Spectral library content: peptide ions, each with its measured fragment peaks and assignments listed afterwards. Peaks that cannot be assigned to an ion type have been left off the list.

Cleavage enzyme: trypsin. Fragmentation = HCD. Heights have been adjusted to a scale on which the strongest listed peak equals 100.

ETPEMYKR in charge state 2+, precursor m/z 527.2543
84.08  28.8 <immonium K-NH3>
101.11  6.2 <immonium K>
136.07  5.3 <immonium Y>
175.12  23.1 <y1>
203.10  14.6 <a2>
213.09  7.5 <b2-H2O>
231.10  6.5 <b2>
303.21  4.6 <y2>
412.21  100.0 <y6++>
462.74  8.3 <y7++>
466.28  6.6 <y3>
518.25  33.2 <p-H2O++>
597.32  18.9 <y4>
726.36  20.5 <y5>
823.42  47.8 <y6>
Confidence: 99%